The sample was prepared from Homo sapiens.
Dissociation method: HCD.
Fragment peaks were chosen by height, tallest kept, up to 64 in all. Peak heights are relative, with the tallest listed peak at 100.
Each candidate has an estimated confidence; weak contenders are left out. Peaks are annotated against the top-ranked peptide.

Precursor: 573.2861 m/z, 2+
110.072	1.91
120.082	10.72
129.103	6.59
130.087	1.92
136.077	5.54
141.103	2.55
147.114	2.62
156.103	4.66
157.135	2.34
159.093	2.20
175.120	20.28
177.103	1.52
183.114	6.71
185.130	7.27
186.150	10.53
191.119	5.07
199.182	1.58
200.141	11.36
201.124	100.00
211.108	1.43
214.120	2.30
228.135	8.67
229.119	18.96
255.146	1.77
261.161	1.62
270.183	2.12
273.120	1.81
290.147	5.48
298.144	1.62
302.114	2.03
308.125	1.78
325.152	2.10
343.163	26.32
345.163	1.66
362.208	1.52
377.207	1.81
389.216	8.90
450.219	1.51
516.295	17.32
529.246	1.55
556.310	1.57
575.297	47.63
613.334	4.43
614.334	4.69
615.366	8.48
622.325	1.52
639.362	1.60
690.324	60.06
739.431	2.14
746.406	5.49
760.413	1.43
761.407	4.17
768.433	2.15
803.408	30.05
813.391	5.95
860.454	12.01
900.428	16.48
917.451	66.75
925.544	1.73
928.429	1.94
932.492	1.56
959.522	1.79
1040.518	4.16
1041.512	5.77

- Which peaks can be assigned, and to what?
  y1 +R = 175.12; y2 +D = 290.15; y3 +V = 389.22; y4 +W = 575.30; y5 +D = 690.32; y6 +L = 803.41; y7 +N = 917.45; b2 +DI = 229.12; b3 +N = 343.16; y2-NH3 = 273.12; y7-NH3 = 900.43; y7-H2O²⁺ = 450.22; b2-H2O = 211.11; b3-H2O = 325.15; a2 = 201.12; internal IN-CO = 200.14; internal IN = 228.14; internal DW = 302.11; internal NLDW = 529.25; imm W = 159.09

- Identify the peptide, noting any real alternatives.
  DINLDWVDR
Reliability: 99%
Close rivals: -

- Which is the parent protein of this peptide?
  Isopentenyl-diphosphate delta-isomerase 2 (IDI2, Q9BXS1), residues 3 to 11.

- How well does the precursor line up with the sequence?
  The computed m/z is 573.2829; the error is therefore +5.5 ppm.

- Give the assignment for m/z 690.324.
  The peak at m/z 690.324 comes from y5, that is, the last 5 residues (DWVDR), charge 1+.

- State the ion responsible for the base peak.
  The peak at m/z 201.124 is a2: the first 2 residues (DI), charge 1+, minus CO.